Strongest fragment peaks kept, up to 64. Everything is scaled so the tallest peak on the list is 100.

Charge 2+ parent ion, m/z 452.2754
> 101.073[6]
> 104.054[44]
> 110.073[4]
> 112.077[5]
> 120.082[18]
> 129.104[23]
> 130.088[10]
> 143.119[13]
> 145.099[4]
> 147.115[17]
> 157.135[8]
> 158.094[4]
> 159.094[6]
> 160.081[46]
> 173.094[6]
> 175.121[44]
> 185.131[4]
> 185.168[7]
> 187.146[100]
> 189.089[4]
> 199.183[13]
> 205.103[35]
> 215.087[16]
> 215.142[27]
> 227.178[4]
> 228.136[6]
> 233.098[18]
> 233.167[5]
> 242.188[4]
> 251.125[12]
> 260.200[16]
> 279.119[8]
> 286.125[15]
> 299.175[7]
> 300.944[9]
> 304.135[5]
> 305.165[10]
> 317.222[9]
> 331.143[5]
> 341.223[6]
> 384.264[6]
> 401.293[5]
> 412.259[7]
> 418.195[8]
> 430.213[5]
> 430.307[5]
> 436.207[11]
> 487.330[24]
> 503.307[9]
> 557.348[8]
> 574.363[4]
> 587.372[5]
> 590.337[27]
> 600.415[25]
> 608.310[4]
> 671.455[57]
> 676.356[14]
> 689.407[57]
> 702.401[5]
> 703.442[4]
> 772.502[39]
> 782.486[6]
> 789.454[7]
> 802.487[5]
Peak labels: 147.115: y1 +K, 260.200: y2 +L, 317.222: y3 +G, 503.307: y4 +W, 590.337: y5 +S, 689.407: y6 +V, 802.487: y7 +L, 215.142: b2 +TL, 129.104: y1-H2O, 130.088: y1-NH3, 242.188: y2-H2O, 187.146: a2, 331.143: int. SWG, 430.213: int. VSWG, 159.094: immonium W
Putative IDs:
1) TLVSWGLK (0.99)
Formula: C43H70N10O11 | Calculated monoisotopic mass: 902.5226 Da | Mass error: +15.1 ppm | Matched intensity: 34% | Backbone bonds with an ion: 7 of 7 | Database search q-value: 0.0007 | Observed mass: 902.536 Da

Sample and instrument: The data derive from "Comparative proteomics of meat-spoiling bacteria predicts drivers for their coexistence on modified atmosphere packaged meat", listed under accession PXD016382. Sample details: material: bacterial cells; medium: meat simulation medium; time: exponential growth phase. The digestion used trypsin. Instrument: Q Exactive HF-X; fragmentation: HCD.